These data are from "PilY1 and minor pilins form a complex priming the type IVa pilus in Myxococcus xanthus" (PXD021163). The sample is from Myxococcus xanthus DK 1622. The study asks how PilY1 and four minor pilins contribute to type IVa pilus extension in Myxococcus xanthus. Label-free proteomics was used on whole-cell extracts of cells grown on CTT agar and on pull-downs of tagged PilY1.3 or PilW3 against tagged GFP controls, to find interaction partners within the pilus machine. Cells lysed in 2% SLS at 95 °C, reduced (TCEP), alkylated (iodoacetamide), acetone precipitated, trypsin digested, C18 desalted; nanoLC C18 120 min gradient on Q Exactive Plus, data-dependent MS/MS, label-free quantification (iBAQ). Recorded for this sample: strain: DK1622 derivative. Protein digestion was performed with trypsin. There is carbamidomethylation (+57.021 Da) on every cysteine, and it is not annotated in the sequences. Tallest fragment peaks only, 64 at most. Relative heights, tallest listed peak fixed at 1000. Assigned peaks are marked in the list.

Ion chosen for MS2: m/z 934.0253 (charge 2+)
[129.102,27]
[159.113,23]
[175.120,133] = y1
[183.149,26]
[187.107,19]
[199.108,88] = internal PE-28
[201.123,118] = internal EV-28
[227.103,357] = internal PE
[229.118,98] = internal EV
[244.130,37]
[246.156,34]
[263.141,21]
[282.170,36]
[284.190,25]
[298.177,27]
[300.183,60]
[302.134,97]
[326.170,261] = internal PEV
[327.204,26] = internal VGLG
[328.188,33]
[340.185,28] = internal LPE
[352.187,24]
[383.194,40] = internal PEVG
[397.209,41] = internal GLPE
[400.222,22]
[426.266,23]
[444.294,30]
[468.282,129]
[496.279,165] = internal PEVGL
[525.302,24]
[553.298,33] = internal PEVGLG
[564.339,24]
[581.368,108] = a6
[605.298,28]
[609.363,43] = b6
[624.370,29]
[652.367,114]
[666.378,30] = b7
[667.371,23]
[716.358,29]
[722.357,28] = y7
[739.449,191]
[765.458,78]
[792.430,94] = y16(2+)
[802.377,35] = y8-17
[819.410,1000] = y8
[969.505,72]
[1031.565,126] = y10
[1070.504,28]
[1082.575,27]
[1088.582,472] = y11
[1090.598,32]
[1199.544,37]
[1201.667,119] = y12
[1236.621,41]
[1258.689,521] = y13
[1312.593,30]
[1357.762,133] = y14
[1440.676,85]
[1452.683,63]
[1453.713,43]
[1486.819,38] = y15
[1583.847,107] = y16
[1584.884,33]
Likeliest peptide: LGLPEVGLGVIPGFGGTQR
Confidence: very high
Close rivals: none in contention
Mods: none
Formula: C85H139N23O24
Monoisotopic mass: 1866.0363 Da
Precursor error: -0.2 ppm
Explained intensity: 71%
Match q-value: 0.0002
Order not shown by the fragments: L1-L3, V10-I11, G13-Q18